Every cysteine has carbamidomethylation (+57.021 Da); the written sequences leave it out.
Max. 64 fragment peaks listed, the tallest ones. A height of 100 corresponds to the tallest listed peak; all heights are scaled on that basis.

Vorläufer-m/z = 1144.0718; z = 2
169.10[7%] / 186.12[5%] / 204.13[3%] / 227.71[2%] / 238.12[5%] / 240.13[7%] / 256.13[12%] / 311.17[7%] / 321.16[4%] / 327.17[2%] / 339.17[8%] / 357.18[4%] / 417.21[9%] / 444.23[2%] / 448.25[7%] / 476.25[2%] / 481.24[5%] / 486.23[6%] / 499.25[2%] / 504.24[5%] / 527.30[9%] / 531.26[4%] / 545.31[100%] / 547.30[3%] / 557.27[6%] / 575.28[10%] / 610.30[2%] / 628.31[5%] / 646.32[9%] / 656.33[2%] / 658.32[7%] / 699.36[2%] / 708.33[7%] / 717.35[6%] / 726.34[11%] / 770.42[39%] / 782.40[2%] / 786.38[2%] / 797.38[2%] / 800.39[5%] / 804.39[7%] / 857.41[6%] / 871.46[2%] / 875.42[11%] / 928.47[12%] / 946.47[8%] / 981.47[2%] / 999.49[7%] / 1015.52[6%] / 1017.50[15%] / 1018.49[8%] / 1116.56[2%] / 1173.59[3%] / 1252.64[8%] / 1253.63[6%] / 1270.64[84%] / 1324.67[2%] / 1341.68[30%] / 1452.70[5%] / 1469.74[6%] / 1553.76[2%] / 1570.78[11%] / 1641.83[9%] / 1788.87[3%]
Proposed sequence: AAPASTFATQAPGTSGTPQPPFGK (near certain)
Modified residues: none; Molecular formula: C102H155N27O33; Theoretical neutral mass: 2286.1281 Da; Explained intensity: 77%; Protein's organism: Myxococcus xanthus
Peak labels: 545.31 = y5, 1270.64 = y13, 770.42 = y7, 1341.68 = y14, 1017.50 = b11, 256.13 = internal-PAS, 1570.78 = y16, 575.28 = internal-PASTFA, 646.32 = b7, 1641.83 = y17, 946.47 = b10, 1252.64 = y13-H2O, 448.25 = y4, 999.49 = b11-H2O, 169.10 = internal-AP, 240.13 = b3, 311.17 = b4, 717.35 = b8, 1253.63 = y13-NH3, 1469.74 = y15, 1015.52 = y10, 628.31 = b7-H2O, 504.24 = internal-PASTF, 481.24 = b6-H2O, 800.39 = b9-H2O, 186.12 = y2-H2O, 1452.70 = y15-NH3, 238.12 = internal-PAS-H2O, 357.18 = internal-PAST, 1788.87 = y18, 1173.59 = y12, 204.13 = y2, 327.17 = internal-TPQ, 871.46 = y8, 1553.76 = y16-NH3, 1324.67 = y14-NH3, 699.36 = b8-H2O, 499.25 = b6, 1116.56 = y11, 656.33 = y6-NH3

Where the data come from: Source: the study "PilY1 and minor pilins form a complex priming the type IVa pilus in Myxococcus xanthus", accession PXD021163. This sample is of Myxococcus xanthus DK 1622 origin. Sample details: strain: DK1622 derivative. Protease used: trypsin. MS used: Q Exactive.